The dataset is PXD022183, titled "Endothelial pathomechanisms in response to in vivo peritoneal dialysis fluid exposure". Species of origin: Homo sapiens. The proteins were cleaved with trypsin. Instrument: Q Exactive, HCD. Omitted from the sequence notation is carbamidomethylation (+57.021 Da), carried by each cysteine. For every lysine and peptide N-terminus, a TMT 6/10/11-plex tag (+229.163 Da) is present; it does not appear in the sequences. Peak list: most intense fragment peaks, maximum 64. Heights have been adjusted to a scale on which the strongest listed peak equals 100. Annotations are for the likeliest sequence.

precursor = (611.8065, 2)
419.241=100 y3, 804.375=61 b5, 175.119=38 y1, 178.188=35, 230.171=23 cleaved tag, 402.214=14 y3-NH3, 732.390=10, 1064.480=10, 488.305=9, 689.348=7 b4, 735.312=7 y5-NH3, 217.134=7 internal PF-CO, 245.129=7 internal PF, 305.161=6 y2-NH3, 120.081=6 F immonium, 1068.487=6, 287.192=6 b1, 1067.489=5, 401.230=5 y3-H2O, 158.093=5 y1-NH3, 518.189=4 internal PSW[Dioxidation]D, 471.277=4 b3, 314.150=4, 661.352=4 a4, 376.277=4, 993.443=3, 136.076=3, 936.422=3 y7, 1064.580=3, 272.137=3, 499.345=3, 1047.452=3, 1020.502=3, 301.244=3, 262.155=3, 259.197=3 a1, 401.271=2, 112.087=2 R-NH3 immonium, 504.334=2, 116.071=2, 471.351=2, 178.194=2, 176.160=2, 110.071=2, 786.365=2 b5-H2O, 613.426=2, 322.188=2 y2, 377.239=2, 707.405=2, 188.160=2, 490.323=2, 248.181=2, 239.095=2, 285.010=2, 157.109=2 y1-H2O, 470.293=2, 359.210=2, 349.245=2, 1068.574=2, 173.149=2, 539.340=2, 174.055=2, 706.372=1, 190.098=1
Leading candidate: GPSW[Dioxidation]DPFR
Estimated probability: 0.90
Precursor error: +0.3 ppm
Share of listed intensity explained: 67%
Source protein: Heat shock protein beta-1 (HSPB1, P04792)
Position in protein: 13-20
Measured neutral mass: 1221.598 Da
Order not fixed by the main ion series: P2-S3